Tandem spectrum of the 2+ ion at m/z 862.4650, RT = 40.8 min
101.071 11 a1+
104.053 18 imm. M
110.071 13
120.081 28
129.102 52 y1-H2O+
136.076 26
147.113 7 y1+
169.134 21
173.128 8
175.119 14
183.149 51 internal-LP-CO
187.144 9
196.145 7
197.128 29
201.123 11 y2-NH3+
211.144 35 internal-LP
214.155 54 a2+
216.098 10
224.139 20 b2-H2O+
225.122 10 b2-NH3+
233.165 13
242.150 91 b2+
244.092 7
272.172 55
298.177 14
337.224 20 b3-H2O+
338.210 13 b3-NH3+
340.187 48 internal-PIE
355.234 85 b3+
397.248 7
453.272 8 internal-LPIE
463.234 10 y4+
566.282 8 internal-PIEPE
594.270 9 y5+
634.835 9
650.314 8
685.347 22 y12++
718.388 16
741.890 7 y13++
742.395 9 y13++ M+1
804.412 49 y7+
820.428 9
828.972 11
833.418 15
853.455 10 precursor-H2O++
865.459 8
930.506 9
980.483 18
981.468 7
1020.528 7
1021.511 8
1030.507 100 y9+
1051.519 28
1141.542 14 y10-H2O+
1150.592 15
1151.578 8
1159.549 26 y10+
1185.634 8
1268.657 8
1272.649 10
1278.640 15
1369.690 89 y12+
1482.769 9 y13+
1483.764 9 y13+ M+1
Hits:
* QLLPIEPEPLMNMAK | confident
Elemental formula: C77H130N18O22S2 | Error: +6.1 ppm | Cleavages seen: 8 of 14 | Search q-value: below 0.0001 | Source protein: ATP synthase gamma chain (atpG, B2UNX5) | Position in protein: 179-193 | Taxon: Akkermansia muciniphila | Neutral mass: 1722.915 Da | Residues the ladder does not order: Q1-L2, P4-I5, P7-E8, P9-L10, N12-A14

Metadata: Material from Akkermansia muciniphila ATCC BAA-835 was analysed. The sample: strain: MucT (ATCC BAA-835); material: cells; medium: basal medium; treatment: vehicle control; time: 21 h. The proteins underwent trypsin digestion. Setup: Orbitrap Exploris 480, HCD.